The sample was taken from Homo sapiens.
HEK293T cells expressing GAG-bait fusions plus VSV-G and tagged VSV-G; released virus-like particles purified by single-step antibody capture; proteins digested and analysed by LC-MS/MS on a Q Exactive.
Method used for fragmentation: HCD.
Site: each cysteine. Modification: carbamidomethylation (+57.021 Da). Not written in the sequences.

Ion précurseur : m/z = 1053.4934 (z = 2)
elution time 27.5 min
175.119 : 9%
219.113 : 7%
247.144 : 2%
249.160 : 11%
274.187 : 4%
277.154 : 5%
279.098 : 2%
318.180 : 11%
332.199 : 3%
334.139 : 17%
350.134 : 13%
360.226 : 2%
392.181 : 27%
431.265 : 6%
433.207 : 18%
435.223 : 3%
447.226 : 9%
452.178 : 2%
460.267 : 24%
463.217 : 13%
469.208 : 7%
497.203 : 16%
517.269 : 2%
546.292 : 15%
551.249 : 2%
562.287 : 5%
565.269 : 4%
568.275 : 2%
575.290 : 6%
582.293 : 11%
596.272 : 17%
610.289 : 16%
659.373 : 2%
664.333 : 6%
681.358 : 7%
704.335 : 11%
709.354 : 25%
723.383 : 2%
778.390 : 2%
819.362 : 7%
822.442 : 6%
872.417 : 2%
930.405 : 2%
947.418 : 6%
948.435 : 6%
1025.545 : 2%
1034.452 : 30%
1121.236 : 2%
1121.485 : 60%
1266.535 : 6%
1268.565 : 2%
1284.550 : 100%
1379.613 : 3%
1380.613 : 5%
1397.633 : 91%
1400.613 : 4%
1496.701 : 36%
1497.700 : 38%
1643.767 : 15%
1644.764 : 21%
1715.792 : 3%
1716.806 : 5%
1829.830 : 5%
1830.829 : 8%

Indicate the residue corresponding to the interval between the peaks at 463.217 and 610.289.
That is a gap of 147.072, so it matches phenylalanine (F) (residue mass 147.068).

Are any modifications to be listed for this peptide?
No, none.

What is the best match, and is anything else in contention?
  IYDAFVIYSSQDEDWVR | very strong

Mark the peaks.
y(1) +R 175.119, y(2) +V 274.187, y(3) +W 460.267, y(4) +D 575.290, y(5) +E 704.335, y(6) +D 819.362, y(7) +Q 947.418, y(8) +S 1034.452, y(9) +S 1121.485, y(10) +Y 1284.550, y(11) +I 1397.633, y(12) +V 1496.701, y(13) +F 1643.767, y(15) +DA 1829.830, b(2) +IY 277.154, b(3) +D 392.181, b(4) +A 463.217, b(5) +F 610.289, b(6) +V 709.354, b(7) +I 822.442, y(10)-H2O 1266.535, y(11)-H2O 1379.613, y(11)-NH3 1380.613, a(2) 249.160, a(4) 435.223, a(5) 582.293, a(6) 681.358, internal AF 219.113, internal FV 247.144, internal YD 279.098, internal AFV 318.180, internal DAF 334.139, internal YDA 350.134, internal FVI 360.226, internal AFVI 431.265, internal DAFV 433.207, internal YDAF 497.203, y(12) iso1 1497.700, y(13) iso1 1644.764, y(15) iso1 1830.829

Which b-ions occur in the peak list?
b2, b3, b4, b5, b6 and b7.